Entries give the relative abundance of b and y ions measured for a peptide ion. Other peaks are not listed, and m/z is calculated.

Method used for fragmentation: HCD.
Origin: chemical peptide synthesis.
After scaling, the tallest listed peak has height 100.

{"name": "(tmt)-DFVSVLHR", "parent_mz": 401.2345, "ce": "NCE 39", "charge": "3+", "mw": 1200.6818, "data": [[156.593,6,"y(2)²⁺"],[175.119,55,"y(1)"],[213.135,5,"y(3)²⁺"],[312.178,27,"y(2)"],[345.197,100,"b(1)"],[425.262,49,"y(3)"],[492.266,100,"b(2)"],[524.330,18,"y(4)"],[591.334,28,"b(3)"],[611.362,28,"y(5)"],[678.366,20,"b(4)"]]}

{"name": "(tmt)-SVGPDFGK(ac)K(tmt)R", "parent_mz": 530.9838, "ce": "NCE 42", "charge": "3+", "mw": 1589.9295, "data": [[175.119,19,"y(1)"],[317.202,24,"b(1)"],[351.745,1,"y(3)²⁺"],[380.256,4,"y(4)²⁺"],[416.271,19,"b(2)"],[453.790,100,"y(5)²⁺"],[473.292,26,"b(3)"],[511.303,2,"y(6)²⁺"],[532.377,1,"y(2)"],[559.830,6,"y(7)²⁺"],[588.340,15,"y(8)²⁺"],[637.875,9,"y(9)²⁺"],[685.372,49,"b(5)"],[708.916,10,"b(9)²⁺"],[759.504,2,"y(4)"],[832.440,2,"b(6)"],[1059.567,1,"b(8)"],[1118.652,2,"y(7)"],[1175.673,3,"y(8)"]]}

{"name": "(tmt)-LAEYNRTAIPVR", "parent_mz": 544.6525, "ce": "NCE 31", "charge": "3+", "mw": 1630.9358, "data": [[175.119,16,"y(1)"],[343.254,2,"b(1)"],[371.240,5,"y(3)"],[414.291,2,"b(2)"],[484.324,2,"y(4)"],[488.774,6,"b(6)²⁺"],[543.334,7,"b(3)"],[545.312,100,"y(9)²⁺"],[555.361,4,"y(5)"],[574.817,4,"b(8)²⁺"],[631.359,16,"b(9)²⁺"],[645.352,4,"y(11)²⁺"],[656.409,7,"y(6)"],[679.885,6,"b(10)²⁺"],[706.397,2,"b(4)"],[729.419,16,"b(11)²⁺"],[820.440,1,"b(5)"]]}

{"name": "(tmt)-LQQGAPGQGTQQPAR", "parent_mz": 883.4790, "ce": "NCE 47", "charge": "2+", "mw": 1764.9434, "data": [[175.119,53,"y(1)"],[246.156,3,"y(2)"],[343.209,39,"y(3)"],[343.254,100,"b(1)"],[471.313,54,"b(2)"],[599.371,26,"b(3)"],[656.393,44,"b(4)"],[727.430,31,"b(5)"],[757.395,6,"y(7)"],[881.504,4,"b(7)"],[885.454,1,"y(8)"],[942.475,3,"y(9)"],[1009.563,2,"b(8)"],[1039.528,13,"y(10)"],[1110.565,2,"y(11)"],[1167.587,6,"y(12)"],[1295.645,2,"y(13)"],[1423.704,1,"y(14)"]]}

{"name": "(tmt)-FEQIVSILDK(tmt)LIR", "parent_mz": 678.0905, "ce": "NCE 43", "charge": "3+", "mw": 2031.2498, "data": [[175.119,93,"y(1)"],[288.203,11,"y(2)"],[377.239,34,"b(1)"],[379.776,100,"y(4)²⁺"],[401.287,8,"y(3)"],[437.290,5,"y(5)²⁺"],[493.832,5,"y(6)²⁺"],[506.281,43,"b(2)"],[550.374,4,"y(7)²⁺"],[593.890,7,"y(8)²⁺"],[634.340,80,"b(3)"],[643.424,7,"y(9)²⁺"],[699.966,4,"y(10)²⁺"],[747.424,42,"b(4)"],[758.545,20,"y(4)"],[763.995,5,"y(11)²⁺"],[816.492,11,"b(10)²⁺"],[828.516,7,"y(12)²⁺"],[846.492,15,"b(5)"],[873.034,5,"b(11)²⁺"],[873.572,11,"y(5)"],[929.576,7,"b(12)²⁺"],[933.524,14,"b(6)"],[986.656,11,"y(6)"],[1046.608,3,"b(7)"],[1099.740,4,"y(7)"],[1159.692,1,"b(8)"],[1186.772,18,"y(8)"],[1274.719,5,"b(9)"],[1285.840,11,"y(9)"],[1398.925,3,"y(10)"]]}

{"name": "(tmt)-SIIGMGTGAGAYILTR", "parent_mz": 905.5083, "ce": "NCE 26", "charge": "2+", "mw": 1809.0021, "data": [[175.119,38,"y(1)"],[276.167,6,"y(2)"],[317.202,31,"b(1)"],[430.286,78,"b(2)"],[502.335,8,"y(4)"],[543.370,93,"b(3)"],[600.392,38,"b(4)"],[665.398,8,"y(5)"],[731.432,47,"b(5)"],[788.454,16,"b(6)"],[793.457,14,"y(7)"],[864.494,15,"y(8)"],[889.501,19,"b(7)"],[921.515,27,"y(9)"],[1017.560,22,"b(9)"],[1022.563,15,"y(10)"],[1079.584,55,"y(11)"],[1145.619,25,"b(11)"],[1210.625,25,"y(12)"],[1267.646,100,"y(13)"],[1308.682,13,"b(12)"],[1380.730,61,"y(14)"],[1421.766,15,"b(13)"],[1493.814,22,"y(15)"],[1635.898,14,"b(15)"]]}

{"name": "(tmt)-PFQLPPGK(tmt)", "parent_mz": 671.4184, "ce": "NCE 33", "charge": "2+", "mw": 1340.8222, "data": [[314.205,1,"y(4)²⁺"],[376.276,5,"y(1)"],[433.297,5,"y(2)"],[474.291,9,"b(2)"],[530.350,13,"y(3)"],[602.350,40,"b(3)"],[627.403,100,"y(4)"],[715.434,47,"b(4)"],[740.487,10,"y(5)"],[812.487,2,"b(5)"],[868.545,2,"y(6)"],[1015.614,1,"y(7)"]]}

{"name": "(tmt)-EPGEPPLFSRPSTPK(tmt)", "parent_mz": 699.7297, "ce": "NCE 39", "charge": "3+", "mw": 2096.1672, "data": [[237.168,1,"y(2)²⁺"],[359.213,100,"b(1)"],[376.276,8,"y(1)"],[379.734,2,"y(5)²⁺"],[456.266,3,"b(2)"],[457.785,1,"y(6)²⁺"],[473.328,34,"y(2)"],[501.301,2,"y(7)²⁺"],[513.287,8,"b(3)"],[574.376,5,"y(3)"],[574.835,2,"y(8)²⁺"],[642.330,58,"b(4)"],[661.408,4,"y(4)"],[670.364,10,"b(10)²⁺"],[679.903,8,"y(10)²⁺"],[728.430,77,"y(11)²⁺"],[739.382,4,"b(5)"],[758.461,32,"y(5)"],[792.951,2,"y(12)²⁺"],[812.930,1,"b(13)²⁺"],[821.462,3,"y(13)²⁺"],[869.988,56,"y(14)²⁺"],[949.519,8,"b(7)"],[1001.594,1,"y(7)"],[1096.588,1,"b(8)"],[1148.662,1,"y(8)"],[1183.620,1,"b(9)"],[1358.799,3,"y(10)"],[1455.852,4,"y(11)"]]}

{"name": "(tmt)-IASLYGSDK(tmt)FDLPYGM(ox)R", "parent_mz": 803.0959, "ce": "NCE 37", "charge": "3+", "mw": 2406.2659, "data": [[175.119,23,"y(1)"],[343.254,40,"b(1)"],[414.291,20,"b(2)"],[501.323,20,"b(3)"],[614.407,20,"b(4)"],[639.292,2,"y(5)"],[686.368,6,"y(9)²⁺"],[697.408,8,"b(9)²⁺"],[752.376,10,"y(6)"],[770.942,8,"b(10)²⁺"],[777.471,12,"b(5)"],[828.456,100,"b(11)²⁺"],[834.492,5,"b(6)"],[884.998,23,"b(12)²⁺"],[897.440,1,"y(13)²⁺"],[921.524,3,"b(7)"],[933.524,3,"b(13)²⁺"],[997.498,1,"y(15)²⁺"],[1015.056,4,"b(14)²⁺"],[1033.017,2,"y(16)²⁺"],[1036.551,20,"b(8)"],[1043.567,5,"b(15)²⁺"],[1117.084,1,"b(16)²⁺"]]}

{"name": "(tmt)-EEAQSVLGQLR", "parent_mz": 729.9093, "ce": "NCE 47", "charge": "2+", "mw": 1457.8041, "data": [[175.119,100,"y(1)"],[288.203,14,"y(2)"],[359.213,62,"b(1)"],[416.262,5,"y(3)"],[473.283,12,"y(4)"],[488.255,72,"b(2)"],[559.292,49,"b(3)"],[586.367,9,"y(5)"],[685.436,5,"y(6)"],[687.351,54,"b(4)"],[772.468,6,"y(7)"],[774.383,51,"b(5)"],[873.452,10,"b(6)"],[900.526,2,"y(8)"],[971.563,7,"y(9)"],[986.536,3,"b(7)"],[1043.557,2,"b(8)"],[1100.606,4,"y(10)"]]}

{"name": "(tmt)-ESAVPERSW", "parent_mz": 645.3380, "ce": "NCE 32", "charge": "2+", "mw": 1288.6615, "data": [[205.097,9,"y(1)"],[292.129,10,"y(2)"],[359.213,33,"b(1)"],[446.245,10,"b(2)"],[448.230,26,"y(3)"],[499.777,47,"b(7)²⁺"],[517.282,43,"b(3)"],[543.293,27,"b(8)²⁺"],[616.350,100,"b(4)"],[674.326,36,"y(5)"],[773.394,9,"y(6)"],[842.446,24,"b(6)"],[844.431,21,"y(7)"],[931.463,55,"y(8)"]]}

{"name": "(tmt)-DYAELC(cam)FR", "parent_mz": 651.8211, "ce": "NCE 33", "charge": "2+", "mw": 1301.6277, "data": [[175.119,52,"y(1)"],[322.187,15,"y(2)"],[345.197,63,"b(1)"],[482.218,7,"y(3)"],[508.260,19,"b(2)"],[579.298,29,"b(3)"],[595.302,48,"y(4)"],[708.340,100,"b(4)"],[724.345,11,"y(5)"],[795.382,16,"y(6)"],[821.424,50,"b(5)"],[958.445,54,"y(7)"],[981.455,30,"b(6)"],[1128.523,8,"b(7)"]]}

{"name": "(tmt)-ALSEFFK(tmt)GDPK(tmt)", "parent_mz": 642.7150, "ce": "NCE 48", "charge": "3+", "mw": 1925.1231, "data": [[301.207,53,"b(1)"],[376.276,25,"y(1)"],[414.291,19,"b(2)"],[473.328,100,"y(2)"],[501.323,13,"b(3)"],[588.355,1,"y(3)"],[630.366,19,"b(4)"],[645.377,2,"y(4)"],[727.408,2,"b(9)²⁺"],[777.434,8,"b(5)"],[924.503,2,"b(6)"]]}

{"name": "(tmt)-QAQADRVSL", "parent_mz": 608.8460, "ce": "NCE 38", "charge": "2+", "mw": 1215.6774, "data": [[132.102,14,"y(1)"],[219.134,57,"y(2)"],[318.202,3,"y(3)"],[358.229,93,"b(1)"],[429.266,40,"b(2)"],[450.248,100,"b(6)²⁺"],[474.303,94,"y(4)"],[499.783,15,"b(7)²⁺"],[543.299,27,"b(8)²⁺"],[557.324,48,"b(3)"],[589.330,5,"y(5)"],[628.362,21,"b(4)"],[660.367,8,"y(6)"],[743.389,42,"b(5)"],[788.426,8,"y(7)"],[859.463,28,"y(8)"]]}